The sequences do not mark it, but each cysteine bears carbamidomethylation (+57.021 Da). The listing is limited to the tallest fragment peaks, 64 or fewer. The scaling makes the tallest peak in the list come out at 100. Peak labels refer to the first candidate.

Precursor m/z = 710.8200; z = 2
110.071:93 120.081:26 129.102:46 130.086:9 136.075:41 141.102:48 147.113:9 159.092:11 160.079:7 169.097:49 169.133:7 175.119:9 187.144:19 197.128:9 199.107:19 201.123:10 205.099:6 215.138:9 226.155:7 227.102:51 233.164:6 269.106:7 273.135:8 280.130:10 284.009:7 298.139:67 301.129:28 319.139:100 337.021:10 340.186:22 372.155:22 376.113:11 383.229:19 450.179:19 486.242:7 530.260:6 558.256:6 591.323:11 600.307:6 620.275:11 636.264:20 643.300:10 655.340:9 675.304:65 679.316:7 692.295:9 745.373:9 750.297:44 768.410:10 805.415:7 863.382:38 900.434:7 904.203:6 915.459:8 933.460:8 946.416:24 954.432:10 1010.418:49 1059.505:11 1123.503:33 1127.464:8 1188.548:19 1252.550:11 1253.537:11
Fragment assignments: y2 319.139 | y3 450.179 | y4 636.264 | y5 750.297 | y6 863.382 | y7 1010.418 | y8 1123.503 | y9 1252.550 | y10 2+ 675.304 | b2 169.097 | b3 298.139 | b5 558.256 | b10 2+ 620.275 | y2-H2O 301.129 | y7-CH4SO 946.416 | y8-CH4SO 1059.505 | y9-CH4SO 1188.548 | y10-CH4SO 2+ 643.300 | b3-H2O 280.130 | b8-NH3 954.432 | a2 141.102 | a5 530.260 | internal PE-CO 199.107 | internal PE 227.102 | internal MH 269.106 | internal PEI 340.186 | internal PEIM[+15.9949]L 600.307 | imm H 110.071 | imm Y 136.075 | imm W 159.092
Peptide: APEIM[+15.9949]LNWMHY (99%)
Molecular formula: C65H93N15O17S2
Theoretical neutral mass: 1419.6315 Da
Precursor mass error: -4.3 ppm
Share of listed intensity explained: 71%
Bonds covered: 10 of 10
Neutral mass: 1419.625 Da

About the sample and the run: The sample was taken from Homo sapiens. Fragment ions were generated by HCD.